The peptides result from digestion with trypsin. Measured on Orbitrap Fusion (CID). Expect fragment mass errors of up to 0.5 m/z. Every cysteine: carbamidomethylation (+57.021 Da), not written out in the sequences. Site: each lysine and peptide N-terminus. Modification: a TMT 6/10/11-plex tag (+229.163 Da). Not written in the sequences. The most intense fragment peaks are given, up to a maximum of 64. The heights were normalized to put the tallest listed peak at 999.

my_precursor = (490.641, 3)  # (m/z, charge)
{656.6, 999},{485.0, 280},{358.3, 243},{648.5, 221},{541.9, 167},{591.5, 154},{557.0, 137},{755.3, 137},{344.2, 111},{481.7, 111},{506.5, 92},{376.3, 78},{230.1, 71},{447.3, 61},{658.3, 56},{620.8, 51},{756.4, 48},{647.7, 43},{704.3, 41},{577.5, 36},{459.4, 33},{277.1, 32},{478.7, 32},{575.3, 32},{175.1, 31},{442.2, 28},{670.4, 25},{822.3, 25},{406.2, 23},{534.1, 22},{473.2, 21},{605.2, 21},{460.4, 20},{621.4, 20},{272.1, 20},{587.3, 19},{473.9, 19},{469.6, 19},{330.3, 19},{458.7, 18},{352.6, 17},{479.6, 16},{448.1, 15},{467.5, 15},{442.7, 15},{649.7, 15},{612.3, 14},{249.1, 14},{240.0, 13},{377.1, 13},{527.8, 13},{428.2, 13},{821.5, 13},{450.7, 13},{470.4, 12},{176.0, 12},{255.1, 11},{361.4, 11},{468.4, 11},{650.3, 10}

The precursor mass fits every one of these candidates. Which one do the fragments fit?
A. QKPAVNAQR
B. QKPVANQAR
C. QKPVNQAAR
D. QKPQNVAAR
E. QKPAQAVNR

Final answer: E, QKPAQAVNR. Number of matched b and y ions: 8 for A, 6 for B, 7 for C, 9 for D and 13 for E.

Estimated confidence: very high
Interpreted peaks:
* 175.1 = y1
* 459.4 = y4
* 230.1 = y4²⁺
* 658.3 = y6
* 755.3 = y7
* 557.0 = y8²⁺
* 506.5 = b5²⁺
* 541.9 = b6²⁺
* 591.5 = b7²⁺
* 648.5 = b8²⁺
* 358.3 = b1 or b2²⁺
* 485.0 = parent-H2O³⁺
* 756.4 = y7+i